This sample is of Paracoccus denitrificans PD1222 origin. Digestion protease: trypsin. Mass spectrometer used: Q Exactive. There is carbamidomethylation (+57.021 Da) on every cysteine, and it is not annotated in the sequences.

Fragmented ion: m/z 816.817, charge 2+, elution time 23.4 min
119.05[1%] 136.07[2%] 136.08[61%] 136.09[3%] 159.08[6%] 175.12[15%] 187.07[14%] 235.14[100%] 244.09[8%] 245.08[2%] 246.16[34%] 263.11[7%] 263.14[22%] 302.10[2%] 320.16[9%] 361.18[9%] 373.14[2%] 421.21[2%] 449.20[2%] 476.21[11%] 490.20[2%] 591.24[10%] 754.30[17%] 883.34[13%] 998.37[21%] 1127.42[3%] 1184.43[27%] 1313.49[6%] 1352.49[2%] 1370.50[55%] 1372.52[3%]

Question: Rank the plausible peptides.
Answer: YVGEGEDEYDDDAR 0.99

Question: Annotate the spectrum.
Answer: 175.12 = y1; 246.16 = y2; 361.18 = y3; 476.21 = y4; 591.24 = y5; 754.30 = y6; 883.34 = y7; 998.37 = y8; 1127.42 = y9; 1184.43 = y10; 1313.49 = y11; 1370.50 = y12; 263.14 = b2; 320.16 = b3; 449.20 = b4; 1352.49 = y12-18; 235.14 = a2; 421.21 = a4; 159.08 = int. GE-28; 187.07 = int. GE; 244.09 = int. GEG; 245.08 = int. ED; 302.10 = int. GED; 373.14 = int. GEGE; 136.08 = imm Y

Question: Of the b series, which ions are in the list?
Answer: b2, b3 and b4.

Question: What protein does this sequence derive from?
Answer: Uncharacterized protein (Pden_0930, A1B0J7), residues 87 to 100.